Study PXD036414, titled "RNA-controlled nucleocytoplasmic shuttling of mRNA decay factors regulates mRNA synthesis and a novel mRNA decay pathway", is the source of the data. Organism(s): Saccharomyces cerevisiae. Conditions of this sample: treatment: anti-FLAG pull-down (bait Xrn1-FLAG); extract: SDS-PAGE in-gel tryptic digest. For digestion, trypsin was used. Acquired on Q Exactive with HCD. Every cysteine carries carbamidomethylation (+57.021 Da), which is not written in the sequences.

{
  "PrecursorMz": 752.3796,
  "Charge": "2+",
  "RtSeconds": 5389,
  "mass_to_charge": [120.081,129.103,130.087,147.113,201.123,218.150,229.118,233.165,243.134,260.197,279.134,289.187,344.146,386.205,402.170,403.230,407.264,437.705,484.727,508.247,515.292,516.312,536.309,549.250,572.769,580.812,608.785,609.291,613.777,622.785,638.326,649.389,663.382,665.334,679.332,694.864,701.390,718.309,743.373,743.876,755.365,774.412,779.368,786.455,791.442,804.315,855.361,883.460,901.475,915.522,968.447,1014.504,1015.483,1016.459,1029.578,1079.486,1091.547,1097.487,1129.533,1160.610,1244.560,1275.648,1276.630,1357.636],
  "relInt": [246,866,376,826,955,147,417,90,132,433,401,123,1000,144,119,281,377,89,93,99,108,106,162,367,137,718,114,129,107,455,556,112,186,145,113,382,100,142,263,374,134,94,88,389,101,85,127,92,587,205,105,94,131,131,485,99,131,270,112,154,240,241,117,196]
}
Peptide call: DLDMKDHLEFLK
Certainty: 99%
Not ruled out: none close
Calculated mass: 1502.7439 Da
Precursor error: +0.5 ppm
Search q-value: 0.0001
Organism: Saccharomyces cerevisiae
Annotated peaks:
120.081 → Imm-F
129.103 → y1-H2O
130.087 → y1-NH3
147.113 → y1
201.123 → a2
229.118 → b2
243.134 → internal LE
260.197 → y2
344.146 → b3
407.264 → y3
484.727 → b8++
515.292 → y8++
536.309 → y4
549.250 → b9++
580.812 → y9++
613.777 → b10-H2O++
622.785 → b10++
638.326 → y10++
649.389 → y5
679.332 → b11++
694.864 → y11++
718.309 → b6
743.373 → p-H2O++
743.876 → p-NH3++
786.455 → y6
855.361 → b7
883.460 → y7-H2O
901.475 → y7
968.447 → b8
1029.578 → y8
1079.486 → b9-H2O
1097.487 → b9
1160.610 → y9
1244.560 → b10
1275.648 → y10
1357.636 → b11